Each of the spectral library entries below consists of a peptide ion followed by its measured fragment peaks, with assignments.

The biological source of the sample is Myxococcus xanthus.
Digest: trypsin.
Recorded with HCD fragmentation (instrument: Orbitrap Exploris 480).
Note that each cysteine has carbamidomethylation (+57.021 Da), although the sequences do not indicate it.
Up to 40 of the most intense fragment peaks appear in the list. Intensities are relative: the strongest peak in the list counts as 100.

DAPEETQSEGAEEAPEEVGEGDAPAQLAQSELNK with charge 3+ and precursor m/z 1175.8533
1628.798; 30.18
1627.815; 33.52 <y16>
1444.570; 46.09 <b14>
1443.714; 8.50
1441.731; 28.73 <y14>
1426.561; 15.91 <b14-H2O>
1384.707; 9.14 <y13>
1373.548; 14.86 <b13>
1270.670; 12.17
1269.687; 22.44 <y12>
1258.510; 11.93
1244.491; 10.62 <b12>
1198.643; 100.00 <y11>
1115.449; 11.20 <b11>
1077.019; 12.39 <y21++>
1042.483; 15.35
1041.997; 41.33
1041.509; 40.27 <y20++>
1030.551; 10.88 <y9>
987.386; 12.04 <b9>
969.380; 8.35 <b9-H2O>
902.497; 17.02 <y8>
884.365; 17.30
858.343; 8.61 <b8>
814.898; 8.28
814.383; 10.45
813.324; 12.96
789.411; 33.95 <y7>
771.312; 8.97 <b7>
718.374; 18.21 <y6>
641.274; 9.43 <PEEVGE internal>
635.846; 9.40
600.333; 19.53
599.823; 40.92 <y11++>
590.311; 22.28 <y5>
585.250; 11.20 <PEETQ internal>
542.210; 9.55 <b5>
455.212; 12.40 <PEEV internal>
356.145; 42.78 <PEE internal>
261.156; 11.99 <y2>
Est. probability: 0.99

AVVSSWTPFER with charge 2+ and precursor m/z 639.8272
1108.541; 49.39 <y9>
1107.508; 12.65
1090.530; 4.72 <y9-H2O>
1035.544; 3.81
1034.557; 5.61
1009.473; 100.00 <y8>
991.479; 7.22
980.485; 4.71
978.457; 11.33
973.466; 4.25
922.442; 47.14 <y7>
863.425; 7.84
835.412; 38.06 <y6>
834.443; 5.75
823.417; 7.12
735.373; 3.88
730.369; 5.03
716.359; 13.56
695.341; 7.37
649.330; 38.21 <y5>
643.320; 8.89
622.309; 3.84
621.302; 3.82
605.314; 4.50
589.831; 4.06
553.300; 11.49
548.284; 38.13 <y4>
532.276; 3.99
531.258; 5.65 <y4-NH3>
510.772; 5.26
452.719; 8.78 <y7-H2O++>
426.234; 4.76 <b5-H2O>
390.235; 9.59
357.216; 5.23 <b4>
340.140; 8.58
338.130; 6.41
327.168; 3.96
303.208; 4.97
270.181; 18.13 <b3>
256.130; 4.66
Est. probability: 0.99